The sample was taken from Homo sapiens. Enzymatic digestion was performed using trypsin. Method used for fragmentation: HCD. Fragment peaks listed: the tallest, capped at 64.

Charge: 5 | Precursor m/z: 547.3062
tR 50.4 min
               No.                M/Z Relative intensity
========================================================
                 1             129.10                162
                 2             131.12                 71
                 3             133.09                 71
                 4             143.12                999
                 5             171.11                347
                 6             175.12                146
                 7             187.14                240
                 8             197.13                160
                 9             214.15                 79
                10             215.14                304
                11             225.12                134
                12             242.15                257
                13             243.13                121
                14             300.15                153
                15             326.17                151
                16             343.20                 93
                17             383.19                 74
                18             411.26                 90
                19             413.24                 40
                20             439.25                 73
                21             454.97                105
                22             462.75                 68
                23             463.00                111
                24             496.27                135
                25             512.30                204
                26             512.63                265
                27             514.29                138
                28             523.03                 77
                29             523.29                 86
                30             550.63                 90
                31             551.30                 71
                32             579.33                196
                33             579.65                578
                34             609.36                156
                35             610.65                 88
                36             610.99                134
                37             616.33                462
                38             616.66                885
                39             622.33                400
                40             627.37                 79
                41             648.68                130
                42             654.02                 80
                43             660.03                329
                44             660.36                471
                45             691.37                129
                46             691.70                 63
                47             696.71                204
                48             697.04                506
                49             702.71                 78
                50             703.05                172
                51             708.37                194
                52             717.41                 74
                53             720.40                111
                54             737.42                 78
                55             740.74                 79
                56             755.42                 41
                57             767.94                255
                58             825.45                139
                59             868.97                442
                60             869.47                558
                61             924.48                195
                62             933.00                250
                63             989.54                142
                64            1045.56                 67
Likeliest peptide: GIELTLQIQSDTGVRATLKEFKER
Est. probability: 99%
Other possibilities: none
PTMs: none
Molecular formula: C119H202N34O39
Precursor error: +2.8 ppm
Backbone bonds with an ion: 14 of 23
Fragment assignments: 175.12 = y1, 579.33 = y4, 708.37 = y5, 717.41 = y12(2+), 767.94 = y13(2+), 512.30 = y13(3+), 825.45 = y14(2+), 550.63 = y14(3+), 868.97 = y15(2+), 579.65 = y15(3+), 933.00 = y16(2+), 622.33 = y16(3+), 989.54 = y17(2+), 660.03 = y17(3+), 702.71 = y18(3+), 171.11 = b2, 300.15 = b3, 413.24 = b4, 514.29 = b5, 627.37 = b6, 755.42 = b7, 924.48 = y16-NH3(2+), 496.27 = b5-H2O, 609.36 = b6-H2O, 737.42 = b7-H2O, 143.12 = a2, 187.14 = internal LT-CO, 197.13 = internal LT-H2O, 214.15 = internal LQ-CO, 215.14 = internal LT, 225.12 = internal IE-H2O, 242.15 = internal LQ, 243.13 = internal IE, 343.20 = internal TLQ, 512.63 = y13(3+) 13C, 660.36 = y17(3+) 13C, 703.05 = y18(3+) 13C, 869.47 = y15(2+) 13C